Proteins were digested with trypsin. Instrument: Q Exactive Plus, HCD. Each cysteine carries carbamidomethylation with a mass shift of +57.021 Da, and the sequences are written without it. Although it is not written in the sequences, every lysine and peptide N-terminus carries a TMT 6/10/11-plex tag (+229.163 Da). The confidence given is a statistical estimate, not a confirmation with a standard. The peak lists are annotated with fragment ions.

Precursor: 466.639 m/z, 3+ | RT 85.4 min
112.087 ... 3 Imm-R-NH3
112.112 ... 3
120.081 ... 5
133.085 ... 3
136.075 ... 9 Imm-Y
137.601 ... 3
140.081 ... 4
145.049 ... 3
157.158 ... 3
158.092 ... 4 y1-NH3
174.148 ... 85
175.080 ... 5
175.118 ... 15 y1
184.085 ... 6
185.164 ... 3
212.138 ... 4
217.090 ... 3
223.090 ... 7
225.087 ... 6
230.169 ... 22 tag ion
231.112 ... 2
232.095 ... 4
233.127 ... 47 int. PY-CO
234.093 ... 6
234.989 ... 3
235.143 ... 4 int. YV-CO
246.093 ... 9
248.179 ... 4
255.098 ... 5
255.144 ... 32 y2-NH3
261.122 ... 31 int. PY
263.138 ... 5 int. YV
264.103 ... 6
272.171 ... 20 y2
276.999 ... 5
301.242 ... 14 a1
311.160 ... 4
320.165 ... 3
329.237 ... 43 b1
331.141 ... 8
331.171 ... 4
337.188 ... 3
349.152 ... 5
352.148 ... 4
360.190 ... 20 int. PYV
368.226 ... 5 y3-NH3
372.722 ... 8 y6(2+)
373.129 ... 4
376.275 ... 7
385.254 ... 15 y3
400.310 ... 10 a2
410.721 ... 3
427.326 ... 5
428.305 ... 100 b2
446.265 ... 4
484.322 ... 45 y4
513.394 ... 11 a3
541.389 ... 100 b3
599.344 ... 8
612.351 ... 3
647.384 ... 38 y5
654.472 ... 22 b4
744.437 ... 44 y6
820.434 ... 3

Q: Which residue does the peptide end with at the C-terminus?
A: R, that is, arginine.

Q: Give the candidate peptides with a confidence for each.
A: VVLIPYVLPR
How sure: 0.99